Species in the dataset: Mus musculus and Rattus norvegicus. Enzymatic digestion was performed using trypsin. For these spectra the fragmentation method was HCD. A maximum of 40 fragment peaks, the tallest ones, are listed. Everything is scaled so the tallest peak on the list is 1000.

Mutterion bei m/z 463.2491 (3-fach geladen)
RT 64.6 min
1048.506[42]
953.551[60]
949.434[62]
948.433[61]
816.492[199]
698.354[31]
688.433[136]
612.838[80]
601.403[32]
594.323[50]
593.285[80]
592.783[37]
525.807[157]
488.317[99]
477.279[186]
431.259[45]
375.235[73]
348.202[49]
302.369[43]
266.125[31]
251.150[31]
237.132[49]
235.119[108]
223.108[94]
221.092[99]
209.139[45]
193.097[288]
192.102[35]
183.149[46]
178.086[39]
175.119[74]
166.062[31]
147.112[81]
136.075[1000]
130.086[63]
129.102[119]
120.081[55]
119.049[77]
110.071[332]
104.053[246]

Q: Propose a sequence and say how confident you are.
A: YSSPHQSLLSIR 99%

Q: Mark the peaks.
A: immonium H 110.071; immonium Y 136.075; y1 175.119; a2 223.108; PH internal 235.119; HQ internal 266.125; y3 375.235; y8^2 477.279; y4 488.317; y9^2 525.807; y5 601.403; y11^2 612.838; y6 688.433; y7 816.492; y8 953.551

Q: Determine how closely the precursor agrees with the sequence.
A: Computed m/z 463.2491, giving -0.1 ppm error.

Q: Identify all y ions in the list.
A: y1, y3, y4, y5, y6, y7, y8, y9 and y11.

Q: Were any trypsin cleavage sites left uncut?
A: There are none.

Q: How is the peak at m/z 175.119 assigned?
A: m/z 175.119, ion y1, the last residue (R), charge 1+.